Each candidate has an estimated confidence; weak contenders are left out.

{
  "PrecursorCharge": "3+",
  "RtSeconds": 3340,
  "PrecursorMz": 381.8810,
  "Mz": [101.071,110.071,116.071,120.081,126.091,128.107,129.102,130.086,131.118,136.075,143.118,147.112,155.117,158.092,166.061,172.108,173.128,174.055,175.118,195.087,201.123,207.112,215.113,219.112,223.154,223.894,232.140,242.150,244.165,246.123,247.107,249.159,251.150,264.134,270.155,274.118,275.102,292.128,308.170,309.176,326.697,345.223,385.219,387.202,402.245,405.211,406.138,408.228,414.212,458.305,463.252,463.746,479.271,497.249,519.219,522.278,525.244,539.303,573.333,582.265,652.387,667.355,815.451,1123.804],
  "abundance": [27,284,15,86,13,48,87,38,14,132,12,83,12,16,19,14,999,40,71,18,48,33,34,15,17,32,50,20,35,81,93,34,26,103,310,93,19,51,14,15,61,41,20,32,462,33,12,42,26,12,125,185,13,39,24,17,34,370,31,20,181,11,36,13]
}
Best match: SLQYIHGIGR (confidence 0.99)
Chemical formula: C51H82N16O14; Calculated monoisotopic mass: 1142.6196 Da; Mass error: +1.3 ppm; Intensity explained: 74%; Backbone bonds with an ion: 8 of 9; Neutral mass: 1142.621 Da; Specificity: one end was not made by the enzyme; Residues the ladder does not order: S1-L2
Fragment ions: imm Q 101.071; imm H 110.071; imm Y 136.075; y1-NH3 158.092; a2 173.128; y1 175.118; internal HG 195.087; b2 201.123; y2-NH3 215.113; internal IH-CO 223.154; y2 232.140; internal LQ 242.150; internal IH 251.150; internal QY-CO 264.134; y5²⁺ 270.155; internal QY 292.128; internal IHG 308.170; y6²⁺ 326.697; y3 345.223; y4-NH3 385.219; y4 402.245; internal LQY 405.211; y7²⁺ 408.228; internal YIH 414.212; y8-NH3²⁺ 463.746; y5-NH3 522.278; y5 539.303; y6 652.387; y7 815.451

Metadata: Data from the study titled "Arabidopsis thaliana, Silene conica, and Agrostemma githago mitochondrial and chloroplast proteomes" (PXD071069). Sample details: organism: Arabidopsis thaliana; strain: Col-0; material: purified chloroplasts from rosette leaves; time: about 9 weeks after sowing; medium: potting mix, short day (10 h light); extract: PreOmics iST lysis, S-trap tryptic digest. Proteolysis was carried out with trypsin. These are HCD spectra acquired on Q Exactive HF.